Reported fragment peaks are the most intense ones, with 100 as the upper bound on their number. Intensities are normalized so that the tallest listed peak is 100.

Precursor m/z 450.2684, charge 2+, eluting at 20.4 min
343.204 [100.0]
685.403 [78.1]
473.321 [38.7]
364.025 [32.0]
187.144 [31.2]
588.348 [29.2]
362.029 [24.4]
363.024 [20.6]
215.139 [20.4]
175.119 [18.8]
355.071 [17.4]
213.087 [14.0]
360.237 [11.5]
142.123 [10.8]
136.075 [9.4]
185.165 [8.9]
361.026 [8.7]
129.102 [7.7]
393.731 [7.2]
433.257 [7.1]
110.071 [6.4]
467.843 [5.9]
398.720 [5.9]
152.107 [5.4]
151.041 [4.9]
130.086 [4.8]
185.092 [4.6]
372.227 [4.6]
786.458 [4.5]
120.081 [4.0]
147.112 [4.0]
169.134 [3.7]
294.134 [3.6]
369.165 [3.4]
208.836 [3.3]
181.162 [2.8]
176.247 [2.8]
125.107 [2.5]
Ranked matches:
* LTPDIGKR	confident
Elemental formula: C39H70N12O12
Precursor error: -1.5 ppm
Bonds covered: 6 of 7
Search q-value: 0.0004
Neutral mass: 898.522 Da
Residues the ladder does not order: G6-K7
Peaks accounted for:
- y_6++, 343.204
- y_6+, 685.403
- y_4+, 473.321
- a_2+, 187.144
- y_5+, 588.348
- b_2+, 215.139
- y_1+, 175.119
- int. PD, 213.087
- y_3+, 360.237
- y_7++, 393.731
- int. PD-CO, 185.092
- y_7+, 786.458

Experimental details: Material from Arabidopsis thaliana was analysed. The study searched for regulators of the meiotic recombinase DMC1 stability in Arabidopsis by anti-FLAG immunoprecipitation-mass spectrometry of DMC1-FLAG transgenic plants, with empty-vector (FLAG) plants used to remove background interactors. Candidate interactors were analysed for GO enrichment and DMC1 ubiquitination sites were mapped. Recorded for this sample: treatment: anti-FLAG immunoprecipitation. Digested with trypsin. The instrument was Orbitrap Fusion Lumos, and the fragmentation method was HCD.